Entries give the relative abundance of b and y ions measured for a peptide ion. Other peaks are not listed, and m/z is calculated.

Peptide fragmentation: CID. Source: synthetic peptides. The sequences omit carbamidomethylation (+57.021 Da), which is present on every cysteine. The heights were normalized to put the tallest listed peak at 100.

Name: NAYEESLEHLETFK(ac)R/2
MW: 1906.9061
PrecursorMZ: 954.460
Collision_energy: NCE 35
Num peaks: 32
345.224 5 y2
349.151 8 b3
478.193 5 b4
486.767 3 y7 2+
492.293 9 y3
593.341 42 y4
607.236 3 b5
607.830 3 y9 2+
651.346 10 y10 2+
694.268 5 b6
715.867 13 y11 2+
722.383 55 y5
780.389 14 y12 2+
807.352 5 b7
835.467 59 y6
861.920 53 y13 2+
867.404 1 b14 2+
897.439 7 y14 2+
936.395 32 b8
972.526 100 y7
1073.453 24 b9
1101.569 75 y8
1186.537 34 b10
1214.653 27 y9
1301.685 51 y10
1315.580 39 b11
1416.628 6 b12
1430.727 24 y11
1559.770 19 y12
1563.696 4 b13
1722.833 3 y13
1733.802 12 b14

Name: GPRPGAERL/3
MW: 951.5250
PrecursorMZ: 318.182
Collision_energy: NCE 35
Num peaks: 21
132.102 1 y1
155.081 10 b2
156.095 6 b3 2+
204.621 2 b4 2+
209.126 1 y3 2+
233.132 20 b5 2+
244.645 18 y4 2+
268.651 71 b6 2+
288.203 10 y2
311.183 14 b3
333.172 6 b7 2+
399.733 100 y7 2+
408.235 3 b4
411.222 12 b8 2+
417.246 48 y3
448.259 26 y8 2+
465.257 14 b5
488.283 13 y4
536.294 4 b6
545.304 14 y5
642.357 1 y6

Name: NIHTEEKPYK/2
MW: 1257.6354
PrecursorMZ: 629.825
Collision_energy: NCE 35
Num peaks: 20
228.134 3 b2
310.176 5 y2
365.193 15 b3
407.229 29 y3
447.732 2 y7 2+
466.241 11 b4
475.241 2 b8 2+
516.261 100 y8 2+
535.324 32 y4
556.772 9 b9 2+
572.803 12 y9 2+
595.283 18 b5
664.366 17 y5
724.326 27 b6
793.409 20 y6
852.421 18 b7
894.457 56 y7
949.474 3 b8
1031.516 35 y8
1112.537 9 b9

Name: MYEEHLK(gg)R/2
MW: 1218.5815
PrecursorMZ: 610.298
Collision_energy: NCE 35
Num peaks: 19
175.119 6 y1
295.111 25 b2
334.204 15 y4 2+
345.631 2 b5 2+
398.725 7 y5 2+
402.173 1 b6 2+
417.257 55 y2
424.154 26 b3
463.246 40 y6 2+
530.341 78 y3
544.778 81 y7 2+
553.196 100 b4
667.400 87 y4
690.255 31 b5
796.442 58 y5
803.339 29 b6
925.485 68 y6
1045.477 28 b7
1088.548 12 y7

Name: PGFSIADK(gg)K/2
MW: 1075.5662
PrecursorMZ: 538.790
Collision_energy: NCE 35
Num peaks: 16
155.081 3 b2
302.150 13 b3
388.219 1 y6 2+
389.251 100 y2
461.753 5 y7 2+
465.738 1 b8 2+
490.264 2 y8 2+
502.266 14 b5
504.278 21 y3
573.303 5 b6
575.315 55 y4
688.330 73 b7
775.431 34 y6
922.499 14 y7
930.468 10 b8
979.521 13 y8

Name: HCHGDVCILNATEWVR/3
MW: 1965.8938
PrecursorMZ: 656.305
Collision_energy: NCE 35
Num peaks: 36
274.187 4 y2
298.097 3 b2
304.106 4 b5 2+
353.640 4 b6 2+
381.201 1 y6 2+
433.655 49 b7 2+
435.156 7 b3
438.222 2 y7 2+
460.267 16 y3
490.197 100 b8 2+
492.177 3 b4
494.764 8 y8 2+
546.739 76 b9 2+
551.306 4 y9 2+
589.309 20 y4
603.761 53 b10 2+
607.204 4 b5
631.322 7 y10 2+
639.279 95 b11 2+
680.856 11 y11 2+
689.803 9 b12 2+
690.357 58 y5
706.273 7 b6
754.324 23 b13 2+
761.394 27 y6
766.880 1 y13 2+
835.409 2 y14 2+
847.364 18 b14 2+
866.303 9 b7
875.437 67 y7
896.898 39 b15 2+
915.425 2 y15 2+
979.387 12 b8
988.521 27 y8
1092.471 5 b9
1101.605 9 y9

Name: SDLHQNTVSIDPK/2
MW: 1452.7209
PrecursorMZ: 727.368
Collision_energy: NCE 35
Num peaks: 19
244.166 30 y2
359.193 4 y3
453.209 4 b4
559.309 8 y5
569.796 14 y10 2+
581.268 8 b5
626.338 46 y11 2+
658.377 8 y6
683.852 2 y12 2+
695.311 6 b6
759.425 3 y7
796.358 2 b7
873.468 11 y8
895.427 13 b8
982.459 1 b9
1001.526 15 y9
1095.543 6 b10
1138.585 2 y10
1210.570 100 b11

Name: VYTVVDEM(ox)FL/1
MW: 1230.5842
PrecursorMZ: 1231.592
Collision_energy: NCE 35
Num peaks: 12
426.206 5 y3
463.255 9 b4
555.248 4 y4
562.324 9 b5
670.275 21 y5
677.350 10 b6
769.344 34 y6
806.393 20 b7
868.412 22 y7
953.428 52 b8
969.460 25 y8
1100.497 100 b9

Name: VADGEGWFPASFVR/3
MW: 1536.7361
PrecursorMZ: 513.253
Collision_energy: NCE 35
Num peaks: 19
171.113 7 b2
274.187 2 y2
338.692 80 y6 2+
343.161 3 b4
412.227 28 y7 2+
472.204 7 b5
505.266 3 y8 2+
508.288 3 y4
529.225 3 b6
533.777 5 y9 2+
579.325 8 y5
598.298 5 y10 2+
626.809 5 y11 2+
676.378 100 y6
684.323 44 y12 2+
715.305 54 b7
719.841 51 y13 2+
823.446 3 y7
862.373 75 b8

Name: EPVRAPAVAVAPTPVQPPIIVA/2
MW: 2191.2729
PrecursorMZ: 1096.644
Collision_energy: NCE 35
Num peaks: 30
512.344 9 y5
531.309 1 b11 2+
553.309 4 b5
650.362 1 b6
721.399 3 b7
728.420 2 b15 2+
792.449 2 b16 2+
820.468 9 b8
836.524 10 y8
840.975 3 b17 2+
889.502 1 b18 2+
891.505 7 b9
933.577 15 y9
946.044 17 b19 2+
983.596 2 y20 2+
990.573 25 b10
1002.586 71 b20 2+
1032.122 2 y21 2+
1034.625 10 y10
1052.120 97 b21 2+
1061.610 96 b11
1131.677 100 y11
1158.663 7 b12
1202.714 26 y12
1259.711 7 b13
1301.783 6 y13
1356.763 13 b14
1372.820 9 y14
1639.978 2 y17
1680.943 11 b17

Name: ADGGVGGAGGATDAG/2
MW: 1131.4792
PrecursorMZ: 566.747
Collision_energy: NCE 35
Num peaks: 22
187.071 3 b2
244.093 6 b3
262.103 8 y3
301.114 6 b4
363.151 22 y4
400.183 78 b5
434.188 8 y5
457.204 17 b6
491.210 22 y6
514.226 11 b7
548.231 94 y7
585.263 42 b8
619.268 11 y8
642.284 17 b9
676.290 25 y9
699.306 11 b10
733.311 100 y10
770.343 44 b11
832.380 6 y11
871.390 25 b12
889.401 3 y12
986.417 92 b13

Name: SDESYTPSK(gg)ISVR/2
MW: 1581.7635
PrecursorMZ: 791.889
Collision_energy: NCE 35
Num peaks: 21
332.109 3 b3
361.219 8 y3
419.141 2 b4
450.767 6 y7 2+
474.303 9 y4
501.291 5 y8 2+
582.204 4 b5
582.822 2 y9 2+
626.338 6 y10 2+
655.299 1 b11 2+
683.252 10 b6
690.859 9 y11 2+
716.441 3 y5
803.473 3 y6
900.526 100 y7
1001.574 45 y8
1109.475 3 b9
1164.637 7 y9
1222.559 6 b10
1251.669 3 y10
1408.659 2 b12